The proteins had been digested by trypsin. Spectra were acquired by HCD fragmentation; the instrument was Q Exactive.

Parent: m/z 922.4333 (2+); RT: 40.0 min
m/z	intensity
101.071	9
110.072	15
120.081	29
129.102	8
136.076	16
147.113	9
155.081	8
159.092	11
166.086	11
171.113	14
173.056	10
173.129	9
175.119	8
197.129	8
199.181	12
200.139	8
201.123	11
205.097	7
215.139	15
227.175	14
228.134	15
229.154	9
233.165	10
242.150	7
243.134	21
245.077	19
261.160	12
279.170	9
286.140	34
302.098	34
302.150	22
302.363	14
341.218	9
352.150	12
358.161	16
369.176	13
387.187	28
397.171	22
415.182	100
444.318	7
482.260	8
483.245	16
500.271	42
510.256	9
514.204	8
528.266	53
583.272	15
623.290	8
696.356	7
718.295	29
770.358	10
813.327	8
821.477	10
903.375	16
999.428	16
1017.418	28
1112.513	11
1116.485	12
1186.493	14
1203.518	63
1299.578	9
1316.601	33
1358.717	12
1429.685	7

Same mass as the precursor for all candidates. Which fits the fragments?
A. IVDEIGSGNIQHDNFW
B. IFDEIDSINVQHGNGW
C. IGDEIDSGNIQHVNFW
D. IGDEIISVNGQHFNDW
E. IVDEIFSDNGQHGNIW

IGDEIISVNGQHFNDW, choice D.

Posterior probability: 99%
Identified fragments:
415.182,b(4)
1203.518,y(10)
528.266,b(5)
500.271,a(5)
302.098,internal GDE
286.140,b(3)
1316.601,y(11)
718.295,y(5)
120.081,immonium F
387.187,a(4)
1017.418,y(8)
397.171,b(4)-18
243.134,internal EI
245.077,internal DE
903.375,y(7)
358.161,internal DEI
110.072,immonium H
215.139,internal EI-28
227.175,internal II
1186.493,y(10)-17
171.113,b(2)
199.181,internal II-28
1116.485,y(9)
201.123,internal IS
159.092,immonium W
173.056,internal GD
173.129,internal IS-28
510.256,b(5)-18
101.071,immonium Q
1299.578,y(11)-17
514.204,internal HFND
1429.685,y(12)
205.097,y(1)